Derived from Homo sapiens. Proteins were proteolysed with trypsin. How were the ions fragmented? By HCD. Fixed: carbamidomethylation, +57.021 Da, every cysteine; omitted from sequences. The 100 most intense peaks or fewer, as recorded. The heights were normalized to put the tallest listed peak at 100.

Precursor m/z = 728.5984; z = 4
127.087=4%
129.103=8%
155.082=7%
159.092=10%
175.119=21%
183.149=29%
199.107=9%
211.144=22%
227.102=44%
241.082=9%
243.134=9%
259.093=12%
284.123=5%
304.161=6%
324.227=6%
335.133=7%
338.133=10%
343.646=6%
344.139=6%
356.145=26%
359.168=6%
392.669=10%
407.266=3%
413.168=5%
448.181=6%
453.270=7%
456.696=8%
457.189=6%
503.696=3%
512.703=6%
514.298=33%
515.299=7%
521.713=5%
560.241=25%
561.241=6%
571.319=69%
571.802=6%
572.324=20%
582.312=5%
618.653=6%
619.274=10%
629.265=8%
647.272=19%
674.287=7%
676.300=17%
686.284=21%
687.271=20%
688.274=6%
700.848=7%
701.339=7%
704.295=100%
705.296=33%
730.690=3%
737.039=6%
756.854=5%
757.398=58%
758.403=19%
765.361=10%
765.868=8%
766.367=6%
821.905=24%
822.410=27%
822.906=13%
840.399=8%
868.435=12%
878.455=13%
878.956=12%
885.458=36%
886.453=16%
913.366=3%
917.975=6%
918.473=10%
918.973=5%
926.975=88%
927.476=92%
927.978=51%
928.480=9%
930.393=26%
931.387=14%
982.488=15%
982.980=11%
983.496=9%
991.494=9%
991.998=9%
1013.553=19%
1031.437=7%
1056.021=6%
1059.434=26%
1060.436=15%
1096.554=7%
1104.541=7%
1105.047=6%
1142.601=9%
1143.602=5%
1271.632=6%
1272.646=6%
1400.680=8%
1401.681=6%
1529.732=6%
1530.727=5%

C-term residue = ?
Arginine, written R.

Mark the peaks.
175.119 [y(1) +R], 304.161 [y(2) +E], 514.298 [y(4) +PL], 571.319 [y(5) +G], 757.398 [y(6) +W], 885.458 [y(7) +Q], 1013.553 [y(8) +K], 1142.601 [y(9) +E], 571.802 [y(9)^2+], 1271.632 [y(10) +E], 1400.680 [y(11) +E], 700.848 [y(11)^2+], 1529.732 [y(12) +E], 765.361 [y(12)^2+], 821.905 [y(13)^2+ +L], 878.455 [y(14)^2+ +L], 926.975 [y(15)^2+ +P], 991.494 [y(16)^2+ +E], 1056.021 [y(17)^2+ +E], 1104.541 [y(18)^2+ +P], 359.168 [b(3) +SRD], 560.241 [b(5) +SN], 647.272 [b(6) +S], 704.295 [b(7) +G], 930.393 [b(9) +PE], 1059.434 [b(10) +E], 868.435 [y(7)-NH3], 756.854 [y(12)-NH3^2+], 917.975 [y(15)-H2O^2+], 918.473 [y(15)-NH3^2+], 982.488 [y(16)-H2O^2+], 629.265 [b(6)-H2O], 686.284 [b(7)-H2O], 687.271 [b(7)-NH3], 343.646 [b(7)-H2O^2+], 344.139 [b(7)-NH3^2+], 392.669 [b(8)-NH3^2+], 913.366 [b(9)-NH3], 456.696 [b(9)-H2O^2+], 457.189 [b(9)-NH3^2+], 521.713 [b(10)-NH3^2+], 676.300 [a(7)], 1031.437 [a(10)], 127.087 [internal GP-CO], 155.082 [internal GP], 183.149 [internal PL-CO], 199.107 [internal PE-CO], 211.144 [internal PL], 227.102 [internal PE], 241.082 [internal EE-H2O], 243.134 [internal LE], 259.093 [internal EE], 284.123 [internal GPE], 324.227 [internal PLL], 338.133 [internal PEE-H2O], 356.145 [internal PEE], 413.168 [internal GPEE], 453.270 [internal EPLL], 582.312 [internal PLLEE], 159.092 [imm(W)], 515.299 [y(4) M+1], 561.241 [b(5) M+1], 572.324 [y(5) M+1], 688.274 [b(7)-NH3 M+1], 705.296 [b(7) M+1], 758.403 [y(6) M+1], 765.868 [y(12)^2+ M+1], 766.367 [y(12)^2+ M+2], 822.410 [y(13)^2+ M+1], 822.906 [y(13)^2+ M+2], 878.956 [y(14)^2+ M+1], 918.973 [y(15)-NH3^2+ M+1], 927.476 [y(15)^2+ M+1], 927.978 [y(15)^2+ M+2], 928.480 [y(15)^2+ M+3], 991.998 [y(16)^2+ M+1], 1060.436 [b(10) M+1], 1105.047 [y(18)^2+ M+1], 1143.602 [y(9) M+1], 1272.646 [y(10) M+1], 1401.681 [y(11) M+1], 1530.727 [y(12) M+1]

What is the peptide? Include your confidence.
1) SRDSNSGPEEPLLEEEEKQWGPLER: 99%

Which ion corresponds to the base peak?
The peak at m/z 704.295 is assigned to b(7), which represents the first 7 residues (SRDSNSG), charge 1+.

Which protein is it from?
Reticulon-2 (RTN2, O75298), residues 224 to 248.